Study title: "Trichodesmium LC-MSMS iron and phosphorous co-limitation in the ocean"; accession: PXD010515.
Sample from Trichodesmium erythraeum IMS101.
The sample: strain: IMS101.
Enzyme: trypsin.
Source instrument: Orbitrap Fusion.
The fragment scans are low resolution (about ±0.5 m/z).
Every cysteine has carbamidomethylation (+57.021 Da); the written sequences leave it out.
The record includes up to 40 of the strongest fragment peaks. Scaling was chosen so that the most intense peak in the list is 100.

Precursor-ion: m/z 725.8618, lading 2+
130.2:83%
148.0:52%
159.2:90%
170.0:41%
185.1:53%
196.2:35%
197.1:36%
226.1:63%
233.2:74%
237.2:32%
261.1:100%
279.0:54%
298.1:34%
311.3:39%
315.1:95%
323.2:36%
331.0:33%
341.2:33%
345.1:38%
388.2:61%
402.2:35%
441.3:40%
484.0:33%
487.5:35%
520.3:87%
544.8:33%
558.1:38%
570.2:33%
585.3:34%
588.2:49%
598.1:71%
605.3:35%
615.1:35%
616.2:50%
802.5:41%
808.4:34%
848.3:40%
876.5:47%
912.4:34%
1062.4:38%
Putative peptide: FIGPAFGWWQIE
Probability: 0.90
Modifications: none
Chemical formula: C74H95N15O16
Matched intensity: 19%
Backbone bonds with an ion: 2 of 11
Source protein: DUF2839 domain-containing protein (Tery_2698, Q111D7)
Protein positions: 59-70
Organism: Trichodesmium erythraeum
Ion assignments:
130.2:83% <n/a>
148.0:52% <y(1)>
159.2:90% <W immonium>
170.0:41% <n/a>
185.1:53% <n/a>
196.2:35% <n/a>
197.1:36% <n/a>
226.1:63% <n/a>
233.2:74% <a(2)>
237.2:32% <n/a>
261.1:100% <y(2) or b(2)>
279.0:54% <n/a>
298.1:34% <n/a>
311.3:39% <n/a>
315.1:95% <n/a>
323.2:36% <n/a>
331.0:33% <n/a>
341.2:33% <n/a>
345.1:38% <n/a>
388.2:61% <n/a>
402.2:35% <n/a>
441.3:40% <n/a>
484.0:33% <n/a>
487.5:35% <n/a>
520.3:87% <n/a>
544.8:33% <n/a>
558.1:38% <n/a>
570.2:33% <n/a>
585.3:34% <n/a>
588.2:49% <n/a>
598.1:71% <n/a>
605.3:35% <n/a>
615.1:35% <n/a>
616.2:50% <n/a>
802.5:41% <n/a>
808.4:34% <n/a>
848.3:40% <n/a>
876.5:47% <b(8)>
912.4:34% <n/a>
1062.4:38% <n/a>